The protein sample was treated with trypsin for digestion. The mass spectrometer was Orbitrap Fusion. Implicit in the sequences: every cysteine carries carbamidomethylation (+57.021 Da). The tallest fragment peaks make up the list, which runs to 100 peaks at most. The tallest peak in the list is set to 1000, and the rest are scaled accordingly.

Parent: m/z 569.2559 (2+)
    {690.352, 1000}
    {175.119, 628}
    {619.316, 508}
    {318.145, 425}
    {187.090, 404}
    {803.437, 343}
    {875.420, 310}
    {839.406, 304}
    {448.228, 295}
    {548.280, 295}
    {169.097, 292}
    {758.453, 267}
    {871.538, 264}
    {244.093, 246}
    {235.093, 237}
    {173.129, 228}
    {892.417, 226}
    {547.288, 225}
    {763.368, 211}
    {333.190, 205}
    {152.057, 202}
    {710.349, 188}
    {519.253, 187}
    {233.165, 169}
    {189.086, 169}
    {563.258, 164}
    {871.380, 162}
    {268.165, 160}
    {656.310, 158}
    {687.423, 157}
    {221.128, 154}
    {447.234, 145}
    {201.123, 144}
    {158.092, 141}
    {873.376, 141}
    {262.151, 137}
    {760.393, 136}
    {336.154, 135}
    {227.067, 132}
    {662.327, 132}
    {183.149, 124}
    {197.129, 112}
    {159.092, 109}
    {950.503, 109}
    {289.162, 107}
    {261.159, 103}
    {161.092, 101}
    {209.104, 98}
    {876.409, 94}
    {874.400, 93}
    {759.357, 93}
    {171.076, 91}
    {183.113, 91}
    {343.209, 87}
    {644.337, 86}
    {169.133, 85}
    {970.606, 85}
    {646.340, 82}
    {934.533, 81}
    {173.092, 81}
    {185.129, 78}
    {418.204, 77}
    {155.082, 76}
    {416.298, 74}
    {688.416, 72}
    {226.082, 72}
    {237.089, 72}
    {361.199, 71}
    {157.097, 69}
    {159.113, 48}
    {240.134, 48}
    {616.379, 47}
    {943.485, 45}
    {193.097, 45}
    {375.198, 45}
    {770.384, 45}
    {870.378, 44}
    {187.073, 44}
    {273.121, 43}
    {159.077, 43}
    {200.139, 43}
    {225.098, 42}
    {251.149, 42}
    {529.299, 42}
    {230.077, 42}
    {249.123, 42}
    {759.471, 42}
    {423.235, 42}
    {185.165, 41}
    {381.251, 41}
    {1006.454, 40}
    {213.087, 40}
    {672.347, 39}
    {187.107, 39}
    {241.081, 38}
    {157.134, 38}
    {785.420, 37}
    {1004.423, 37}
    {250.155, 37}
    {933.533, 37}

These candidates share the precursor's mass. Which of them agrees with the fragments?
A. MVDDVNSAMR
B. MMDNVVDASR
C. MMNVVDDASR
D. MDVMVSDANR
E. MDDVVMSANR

Answer: B
The counts of b and y ions that match are 2 for A, 8 for B, 5 for C, 3 for D and 4 for E.

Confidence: 99%
Peak identities:
ion	m/z
y(1)-NH3+	158.092
y(1)+	175.119
a(2)+	235.093
y(2)+	262.151
y(3)+	333.190
y(5)+	547.288
y(6)+	646.340
y(7)+	760.393
y(8)+	875.420
y(9)+	1006.454